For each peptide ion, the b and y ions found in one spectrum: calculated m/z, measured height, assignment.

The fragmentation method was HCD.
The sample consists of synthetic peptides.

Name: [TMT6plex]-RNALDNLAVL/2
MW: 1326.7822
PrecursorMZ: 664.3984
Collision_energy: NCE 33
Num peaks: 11
132.1019 2 y1
231.1703 9 y2
400.2348 33 b5^2
457.2563 19 b6^2
513.7983 41 b7^2
549.3169 100 b8^2
598.8511 34 b9^2
799.4623 3 b5
913.5053 2 b6
1026.5894 2 b7
1097.6265 6 b8

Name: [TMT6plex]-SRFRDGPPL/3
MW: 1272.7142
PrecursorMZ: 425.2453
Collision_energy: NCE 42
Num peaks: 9
229.1547 100 y2
237.1553 44 b2^2
310.6895 11 b3^2
326.2074 28 y3
388.7401 67 b4^2
446.2535 22 b5^2
473.3033 6 b2
474.7643 17 b6^2
620.3718 17 b3

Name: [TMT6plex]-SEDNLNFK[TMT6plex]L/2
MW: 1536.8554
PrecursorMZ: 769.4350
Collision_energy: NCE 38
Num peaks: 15
317.2022 24 b1
446.2448 25 b2
489.3598 35 y2
561.2718 100 b3
636.4282 28 y3
675.3147 42 b4
703.8876 29 b8^2
750.4711 28 y4
788.3987 25 b5
863.5552 9 y5
902.4417 33 b6
977.5981 23 y6
1049.5101 14 b7
1092.6251 7 y7
1221.6677 7 y8

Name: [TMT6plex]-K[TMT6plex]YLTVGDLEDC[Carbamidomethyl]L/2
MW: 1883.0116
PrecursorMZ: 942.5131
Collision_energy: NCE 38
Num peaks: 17
292.1326 13 y2
407.1595 2 y3
560.8602 7 b6^2
587.4281 11 b1
618.3737 100 b7^2
674.9156 13 b8^2
739.4370 14 b9^2
750.4915 7 b2
796.9504 26 b10^2
876.9658 3 b11^2
964.6232 8 b4
1063.6915 4 b5
1120.7130 2 b6
1235.7400 11 b7
1348.8241 1 b8
1477.8667 2 b9
1592.8936 2 b10

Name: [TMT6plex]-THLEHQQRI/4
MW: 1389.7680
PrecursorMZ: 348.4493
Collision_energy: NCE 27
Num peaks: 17
234.6420 46 b2^2
272.6637 10 y4^2
283.1590 30 b5^3
288.2030 25 y2
291.1841 13 b3^2
331.2179 49 b1
341.1932 54 y5^2
355.7054 31 b4^2
405.7145 33 y6^2
416.2616 63 y3
424.2348 49 b5^2
462.2565 46 y7^2
468.2768 88 b2
544.3202 100 y4
581.3608 19 b3
681.3791 12 y5
710.4034 72 b4

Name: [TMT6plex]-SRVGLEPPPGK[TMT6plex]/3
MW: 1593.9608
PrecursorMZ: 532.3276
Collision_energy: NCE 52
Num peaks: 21
237.1553 23 b2^2
265.6786 24 y3^2
286.6895 2 b3^2
314.2050 9 y4^2
315.2003 21 b4^2
317.2022 12 b1
371.7423 8 b5^2
376.2757 40 y1
427.2527 3 y6^2
433.2972 51 y2
436.2636 11 b6^2
473.3033 13 b2
484.7899 14 b7^2
530.3500 100 y3
533.3163 1 b8^2
572.3718 3 b3
627.4027 28 y4
629.3932 13 b4
724.4555 4 y5
742.4773 6 b5
871.5199 5 b6

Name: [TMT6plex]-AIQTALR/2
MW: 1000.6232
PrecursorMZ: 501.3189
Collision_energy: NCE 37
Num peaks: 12
175.1190 100 y1
288.2030 5 y2
301.2073 25 b1
359.2401 4 y3
414.2914 20 b2
460.2878 6 y4
542.3500 28 b3
588.3464 8 y5
643.3976 34 b4
701.4304 15 y6
714.4348 60 b5
827.5188 19 b6

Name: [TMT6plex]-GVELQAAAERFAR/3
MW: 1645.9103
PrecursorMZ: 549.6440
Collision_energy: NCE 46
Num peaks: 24
175.1190 54 y1
246.1561 5 y2
275.1664 6 y4^2
287.1917 15 b1
375.2063 3 y6^2
386.2601 34 b2
393.2245 14 y3
446.2434 3 y8^2
510.2727 2 y9^2
515.3027 100 b3
549.3256 5 y4
566.8147 5 y10^2
627.8538 2 b10^2
628.3867 29 b4
631.3360 3 y11^2
678.3682 2 y5
701.3880 2 b11^2
736.9066 1 b12^2
756.4453 16 b5
827.4824 4 b6
891.4796 4 y8
898.5195 2 b7
1019.5381 2 y9
1132.6222 2 y10

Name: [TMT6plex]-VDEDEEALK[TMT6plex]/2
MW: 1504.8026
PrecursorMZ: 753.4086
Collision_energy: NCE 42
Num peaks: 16
329.2386 47 b1
376.2757 90 y1
444.2656 100 b2
489.3598 35 y2
560.3969 34 y3
573.3082 23 b3
688.3351 95 b4
689.4395 12 y4
817.3777 44 b5
818.4821 11 y5
933.5090 8 y6
946.4203 65 b6
1017.4574 34 b7
1062.5516 6 y7
1130.5415 7 b8
1177.5786 8 y8

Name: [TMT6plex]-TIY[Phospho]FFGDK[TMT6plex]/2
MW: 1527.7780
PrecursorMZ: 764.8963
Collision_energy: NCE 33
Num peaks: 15
331.2179 35 b1
376.2757 100 y1
444.3019 23 b2
491.3027 8 y2
548.3242 27 y3
599.7910 1 y7^2
687.3316 15 b3
695.3926 19 y4
834.4000 8 b4
842.4610 16 y5
981.4684 8 b5
1038.4899 4 b6
1085.4906 15 y6
1153.5168 27 b7
1198.5747 11 y7

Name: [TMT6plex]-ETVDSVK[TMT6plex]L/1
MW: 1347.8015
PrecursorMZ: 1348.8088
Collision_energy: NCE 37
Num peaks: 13
359.2128 28 b1
460.2605 34 b2
489.3598 60 y2
559.3289 11 b3
588.4282 17 y3
674.3558 100 b4
675.4603 63 y4
761.3879 60 b5
790.4872 16 y5
860.4563 23 b6
889.5556 5 y6
990.6033 9 y7
1217.7142 17 b7

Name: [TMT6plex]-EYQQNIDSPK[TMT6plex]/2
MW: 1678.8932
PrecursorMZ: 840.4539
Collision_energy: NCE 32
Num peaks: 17
359.2128 30 b1
376.2757 20 y1
473.3285 47 y2
522.2761 18 b2
560.3605 100 y3
650.3347 21 b3
675.3875 21 y4
778.3933 17 b4
788.4716 8 y5
892.4362 21 b5
902.5145 14 y6
1005.5203 13 b6
1030.5730 9 y7
1120.5472 73 b7
1158.6316 6 y8
1207.5792 16 b8
1321.6949 10 y9